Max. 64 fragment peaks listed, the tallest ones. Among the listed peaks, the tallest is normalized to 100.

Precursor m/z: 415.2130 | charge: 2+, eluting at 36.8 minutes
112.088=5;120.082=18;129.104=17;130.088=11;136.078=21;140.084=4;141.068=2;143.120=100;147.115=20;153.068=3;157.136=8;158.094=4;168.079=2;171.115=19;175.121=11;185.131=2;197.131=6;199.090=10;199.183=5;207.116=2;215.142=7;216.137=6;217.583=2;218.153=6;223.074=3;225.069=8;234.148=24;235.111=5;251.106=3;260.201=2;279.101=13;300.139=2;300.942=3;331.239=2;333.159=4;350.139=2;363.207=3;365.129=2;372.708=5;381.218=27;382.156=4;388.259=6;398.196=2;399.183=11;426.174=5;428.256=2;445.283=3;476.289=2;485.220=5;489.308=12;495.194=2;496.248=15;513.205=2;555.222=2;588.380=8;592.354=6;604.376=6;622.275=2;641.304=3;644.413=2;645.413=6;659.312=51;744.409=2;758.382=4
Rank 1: AVYDFSK (confidence 0.99)
Formula: C39H56N8O12
Error: +11.7 ppm
Cleavages seen: 6 of 6
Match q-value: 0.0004
Peaks accounted for:
112.088=5 (none);120.082=18 (imm. F);129.104=17 (y1-H2O);130.088=11 (y1-NH3);136.078=21 (imm. Y);140.084=4 (none);141.068=2 (none);143.120=100 (a2);147.115=20 (y1);153.068=3 (none);157.136=8 (none);158.094=4 (none);168.079=2 (none);171.115=19 (b2);175.121=11 (none);185.131=2 (none);197.131=6 (none);199.090=10 (none);199.183=5 (none);207.116=2 (int. FS-CO);215.142=7 (none);216.137=6 (y2-H2O);217.583=2 (none);218.153=6 (none);223.074=3 (none);225.069=8 (none);234.148=24 (y2);235.111=5 (int. FS);251.106=3 (int. YD-CO);260.201=2 (none);279.101=13 (int. YD);300.139=2 (none);300.942=3 (none);331.239=2 (none);333.159=4 (none);350.139=2 (int. DFS);363.207=3 (y3-H2O);365.129=2 (none);372.708=5 (none);381.218=27 (y3);382.156=4 (none);388.259=6 (none);398.196=2 (none);399.183=11 (none);426.174=5 (int. YDF);428.256=2 (none);445.283=3 (none);476.289=2 (none);485.220=5 (none);489.308=12 (none);495.194=2 (none);496.248=15 (y4);513.205=2 (int. YDFS);555.222=2 (none);588.380=8 (none);592.354=6 (none);604.376=6 (none);622.275=2 (none);641.304=3 (y5-H2O);644.413=2 (none);645.413=6 (none);659.312=51 (y5);744.409=2 (none);758.382=4 (y6)

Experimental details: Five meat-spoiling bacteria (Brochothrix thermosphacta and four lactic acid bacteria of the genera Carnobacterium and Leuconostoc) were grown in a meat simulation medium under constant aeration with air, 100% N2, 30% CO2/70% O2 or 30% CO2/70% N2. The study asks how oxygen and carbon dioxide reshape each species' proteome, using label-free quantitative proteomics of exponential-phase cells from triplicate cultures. Digest: trypsin. Instrument: Q Exactive HF-X, HCD.